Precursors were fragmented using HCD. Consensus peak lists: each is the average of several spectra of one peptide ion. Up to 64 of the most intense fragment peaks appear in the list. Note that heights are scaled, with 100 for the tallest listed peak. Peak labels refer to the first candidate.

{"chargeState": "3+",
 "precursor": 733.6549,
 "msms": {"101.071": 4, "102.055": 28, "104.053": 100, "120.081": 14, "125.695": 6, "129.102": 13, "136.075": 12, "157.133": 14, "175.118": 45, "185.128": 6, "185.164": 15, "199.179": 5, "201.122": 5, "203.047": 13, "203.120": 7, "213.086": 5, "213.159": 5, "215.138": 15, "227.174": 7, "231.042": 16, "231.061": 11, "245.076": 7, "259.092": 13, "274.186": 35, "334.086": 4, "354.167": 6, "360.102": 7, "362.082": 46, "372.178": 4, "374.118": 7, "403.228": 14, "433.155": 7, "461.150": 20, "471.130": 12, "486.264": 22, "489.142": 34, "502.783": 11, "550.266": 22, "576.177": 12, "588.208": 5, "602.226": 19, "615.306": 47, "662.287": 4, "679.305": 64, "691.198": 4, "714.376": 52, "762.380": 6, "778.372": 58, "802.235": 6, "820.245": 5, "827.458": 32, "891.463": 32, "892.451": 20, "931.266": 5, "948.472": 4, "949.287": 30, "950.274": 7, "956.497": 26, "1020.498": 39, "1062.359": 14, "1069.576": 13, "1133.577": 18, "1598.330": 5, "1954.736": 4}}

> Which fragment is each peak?
102.055: Imm-E | 104.053: Imm-M | 175.118: y1 | 185.164: int(LV-CO) | 199.179: int(LL-CO) | 213.159: int(LV) | 227.174: int(LL) | 231.061: int(DD) | 245.076: int(DE) | 259.092: int(EE) | 274.186: y2 | 354.167: int(EEL-H2O) | 360.102: int(DDE) | 372.178: int(EEL) | 374.118: int(DEE) | 403.228: y3 | 486.264: y4-CH4SO | 489.142: int(DDEE) | 550.266: y4 | 615.306: y5-CH4SO | 679.305: y5 | 714.376: y6-CH4SO | 778.372: y6 | 827.458: y7-CH4SO | 891.463: y7 | 956.497: y8-CH4SO | 1020.498: y8 | 1069.576: y9-CH4SO | 1133.577: y9

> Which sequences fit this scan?
CDM(ox)VDDEELLELVEM(ox)EVR, probability 0.99

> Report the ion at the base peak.
The m/z 104.053 peak is Imm-M, meaning the immonium ion of methionine.

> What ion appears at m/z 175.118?
Assignment for m/z 175.118: y1, i.e. the last residue (R), charge 1+.